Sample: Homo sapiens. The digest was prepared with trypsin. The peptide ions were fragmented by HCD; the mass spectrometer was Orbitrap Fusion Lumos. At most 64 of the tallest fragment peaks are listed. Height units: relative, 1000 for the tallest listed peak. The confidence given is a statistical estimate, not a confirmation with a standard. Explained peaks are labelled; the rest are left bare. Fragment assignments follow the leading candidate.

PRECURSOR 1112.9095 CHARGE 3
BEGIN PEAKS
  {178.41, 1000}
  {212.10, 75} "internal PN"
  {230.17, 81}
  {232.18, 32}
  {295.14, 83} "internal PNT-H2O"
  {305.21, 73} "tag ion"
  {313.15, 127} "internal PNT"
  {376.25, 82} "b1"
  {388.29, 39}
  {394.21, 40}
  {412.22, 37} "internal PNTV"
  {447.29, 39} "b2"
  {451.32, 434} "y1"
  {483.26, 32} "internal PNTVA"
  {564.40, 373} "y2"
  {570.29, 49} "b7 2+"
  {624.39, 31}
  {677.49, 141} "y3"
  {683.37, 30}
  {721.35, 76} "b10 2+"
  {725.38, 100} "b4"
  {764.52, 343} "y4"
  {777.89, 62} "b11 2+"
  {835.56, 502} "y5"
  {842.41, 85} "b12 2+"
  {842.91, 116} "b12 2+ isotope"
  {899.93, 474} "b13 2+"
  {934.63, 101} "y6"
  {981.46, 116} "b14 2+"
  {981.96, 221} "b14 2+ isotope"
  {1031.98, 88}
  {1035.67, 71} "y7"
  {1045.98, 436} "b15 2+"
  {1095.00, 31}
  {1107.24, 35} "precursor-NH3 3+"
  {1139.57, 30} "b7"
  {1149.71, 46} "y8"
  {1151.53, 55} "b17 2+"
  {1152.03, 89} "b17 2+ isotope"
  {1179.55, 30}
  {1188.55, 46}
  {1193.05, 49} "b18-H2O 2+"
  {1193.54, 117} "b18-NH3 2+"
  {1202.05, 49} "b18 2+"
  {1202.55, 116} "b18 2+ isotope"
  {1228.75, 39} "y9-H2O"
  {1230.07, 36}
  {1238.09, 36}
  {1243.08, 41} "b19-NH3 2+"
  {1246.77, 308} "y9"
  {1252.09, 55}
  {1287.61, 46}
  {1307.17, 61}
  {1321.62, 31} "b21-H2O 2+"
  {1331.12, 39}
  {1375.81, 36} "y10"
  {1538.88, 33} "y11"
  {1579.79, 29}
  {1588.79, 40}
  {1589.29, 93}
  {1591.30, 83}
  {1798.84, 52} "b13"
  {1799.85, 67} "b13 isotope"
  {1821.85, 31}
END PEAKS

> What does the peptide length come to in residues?
Residues: 24.

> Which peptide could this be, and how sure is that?
[+304.2071]-AAYDREESTNLEDYEPNTVASLLK[+304.2071] (0.99)

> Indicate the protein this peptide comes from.
RalA-binding protein 1 (RALBP1, Q15311), residues 245 to 268.

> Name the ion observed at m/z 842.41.
m/z 842.41 is due to b12 2+, that is, the first 12 residues (AAYDREESTNLE), charge 2+.